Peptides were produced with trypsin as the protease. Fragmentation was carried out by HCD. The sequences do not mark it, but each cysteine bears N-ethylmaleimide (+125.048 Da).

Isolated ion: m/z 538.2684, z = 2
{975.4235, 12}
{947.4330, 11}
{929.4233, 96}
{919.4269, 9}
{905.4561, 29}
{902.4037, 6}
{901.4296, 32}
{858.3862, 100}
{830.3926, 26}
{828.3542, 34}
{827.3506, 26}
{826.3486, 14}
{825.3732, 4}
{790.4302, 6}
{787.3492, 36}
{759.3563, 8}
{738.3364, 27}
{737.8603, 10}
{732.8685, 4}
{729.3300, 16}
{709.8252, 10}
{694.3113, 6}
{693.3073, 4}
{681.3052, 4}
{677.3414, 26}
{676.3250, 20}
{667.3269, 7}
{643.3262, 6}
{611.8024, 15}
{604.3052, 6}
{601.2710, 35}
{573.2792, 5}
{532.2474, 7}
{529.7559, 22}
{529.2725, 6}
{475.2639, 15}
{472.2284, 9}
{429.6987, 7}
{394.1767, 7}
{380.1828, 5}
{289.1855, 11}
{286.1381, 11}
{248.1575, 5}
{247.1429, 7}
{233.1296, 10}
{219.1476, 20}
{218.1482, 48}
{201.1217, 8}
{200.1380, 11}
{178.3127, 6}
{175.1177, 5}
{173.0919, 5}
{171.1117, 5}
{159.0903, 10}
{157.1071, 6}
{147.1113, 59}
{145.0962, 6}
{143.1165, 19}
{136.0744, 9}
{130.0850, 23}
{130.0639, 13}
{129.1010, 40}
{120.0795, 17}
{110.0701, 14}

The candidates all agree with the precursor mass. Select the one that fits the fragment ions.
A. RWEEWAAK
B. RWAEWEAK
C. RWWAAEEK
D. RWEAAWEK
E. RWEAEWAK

A. Matches among the b and y ions: 13 for A, 6 for B, 4 for C, 5 for D and 8 for E.

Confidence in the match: 99%
Annotated peaks: b_6 (858.3862), b_7 (929.4233), y_1 (147.1113), y_2 (218.1482), y_1-H2O (129.1010), b_5 (787.3492), b_4 (601.2710), a_7 (901.4296), a_6 (830.3926), y_1-NH3 (130.0850), parent-NH3++ (529.7559), y_4 (475.2639), y_2-H2O (200.1380), y_3 (289.1855), immonium W (159.0903), y_7 (919.4269), b_3 (472.2284), a_5 (759.3563), y_2-NH3 (201.1217), b_5++ (394.1767), b_6++ (429.6987), y_5 (604.3052), y_7-NH3 (902.4037), a_4 (573.2792)